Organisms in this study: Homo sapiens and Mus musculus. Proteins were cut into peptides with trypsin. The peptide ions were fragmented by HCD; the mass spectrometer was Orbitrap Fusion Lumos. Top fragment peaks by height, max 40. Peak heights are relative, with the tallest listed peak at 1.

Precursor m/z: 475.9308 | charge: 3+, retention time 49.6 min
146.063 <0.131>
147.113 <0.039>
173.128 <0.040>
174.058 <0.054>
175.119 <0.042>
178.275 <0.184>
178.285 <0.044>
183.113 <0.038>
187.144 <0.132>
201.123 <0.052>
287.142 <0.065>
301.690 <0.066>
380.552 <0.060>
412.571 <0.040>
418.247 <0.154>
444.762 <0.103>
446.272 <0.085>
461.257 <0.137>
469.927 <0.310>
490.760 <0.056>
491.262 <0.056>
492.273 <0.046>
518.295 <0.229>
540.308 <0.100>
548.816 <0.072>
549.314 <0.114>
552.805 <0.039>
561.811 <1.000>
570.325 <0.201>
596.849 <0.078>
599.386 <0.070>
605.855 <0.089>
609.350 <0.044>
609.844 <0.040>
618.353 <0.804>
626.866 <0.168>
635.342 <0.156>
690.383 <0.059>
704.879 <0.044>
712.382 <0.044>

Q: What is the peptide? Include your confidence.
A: (+42.01)-MLSFFRRTLGR
Match probability: 98%

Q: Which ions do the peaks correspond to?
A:
146.063	a1
173.128	LS-CO internal
174.058	b1
175.119	y1
183.113	LS-H2O internal
201.123	LS internal
287.142	b2
301.690	y5^2
380.552	y9^3
418.247	y10^3
444.762	y7-NH3^2
446.272	y4
469.927	p-H2O^3
490.760	b7^2
491.262	b7^2 iso1
518.295	y8-NH3^2
561.811	y9-NH3^2
570.325	y9^2
618.353	y10-NH3^2
626.866	y10^2